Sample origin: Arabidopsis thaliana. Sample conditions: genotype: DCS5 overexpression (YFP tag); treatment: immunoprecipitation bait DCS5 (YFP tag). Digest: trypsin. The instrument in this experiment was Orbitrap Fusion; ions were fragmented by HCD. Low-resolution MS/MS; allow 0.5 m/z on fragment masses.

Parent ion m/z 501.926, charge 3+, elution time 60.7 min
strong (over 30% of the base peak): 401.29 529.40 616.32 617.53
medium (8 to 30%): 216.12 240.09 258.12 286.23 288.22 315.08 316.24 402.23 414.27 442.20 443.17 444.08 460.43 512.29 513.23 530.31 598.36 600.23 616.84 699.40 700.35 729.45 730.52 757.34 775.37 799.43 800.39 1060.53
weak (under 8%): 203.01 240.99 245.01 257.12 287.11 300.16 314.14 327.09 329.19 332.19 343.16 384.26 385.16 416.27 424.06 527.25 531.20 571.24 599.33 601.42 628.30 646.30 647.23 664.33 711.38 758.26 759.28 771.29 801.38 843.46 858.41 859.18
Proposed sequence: SVEQSDELSQLLR 0.99
PTMs: none | Molecular formula: C62H106N18O25 | Theoretical neutral mass: 1502.7577 Da | Intensity explained: 44% | Bonds covered: 7 of 12 | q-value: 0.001 | Neutral mass: 1502.756 Da | Specificity: one end was not made by the enzyme | Residues the ladder does not order: S1-Q4, S5-D6, L12-R13
Fragment assignments: y2 = 288.22, y3-NH3 = 384.26, y3 = 401.29, y3 M+1 = 402.23, a4 = 416.27, y4-NH3 = 512.29, y4 = 529.40, y4 M+1 = 530.31, y5-H2O = 598.36, y5 = 616.32, b6-H2O = 628.30, b6 = 646.30, y6 = 729.45, y6 M+1 = 730.52, b7-H2O = 757.34, b7 = 775.37, y7 = 858.41, y9 = 1060.53